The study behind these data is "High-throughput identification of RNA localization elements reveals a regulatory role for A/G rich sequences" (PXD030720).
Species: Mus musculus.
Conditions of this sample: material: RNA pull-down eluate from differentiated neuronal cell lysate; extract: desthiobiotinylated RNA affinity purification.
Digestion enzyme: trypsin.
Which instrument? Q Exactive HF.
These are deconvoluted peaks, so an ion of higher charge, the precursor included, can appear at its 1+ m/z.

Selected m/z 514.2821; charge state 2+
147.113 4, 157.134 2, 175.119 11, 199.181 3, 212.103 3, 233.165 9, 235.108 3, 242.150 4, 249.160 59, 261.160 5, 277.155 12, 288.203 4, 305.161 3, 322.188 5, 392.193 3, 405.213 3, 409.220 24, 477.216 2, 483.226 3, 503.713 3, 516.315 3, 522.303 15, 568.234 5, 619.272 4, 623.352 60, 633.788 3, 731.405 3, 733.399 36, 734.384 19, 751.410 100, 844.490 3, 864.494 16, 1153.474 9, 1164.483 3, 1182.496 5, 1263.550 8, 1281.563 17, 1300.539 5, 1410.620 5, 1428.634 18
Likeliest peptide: YLQTLSFR (almost certain, 99%)
Molecular formula: C48H74N12O13; Calculated monoisotopic mass: 1026.5498 Da; Mass error: -0.2 ppm; Explained intensity: 74%; Backbone bonds with an ion: 7 of 7; Precursor neutral mass: 1026.550 Da; Stretches of unproven order: none
Peak labels:
m/z 751.410: y6
m/z 623.352: y5
m/z 249.160: a2
m/z 733.399: y6-H2O
m/z 409.220: y3
m/z 734.384: y6-NH3
m/z 864.494: y7
m/z 522.303: y4
m/z 277.155: b2
m/z 175.119: y1
m/z 322.188: y2
m/z 242.150: internal LQ
m/z 392.193: y3-NH3
m/z 235.108: internal SF
m/z 305.161: y2-NH3
m/z 405.213: b3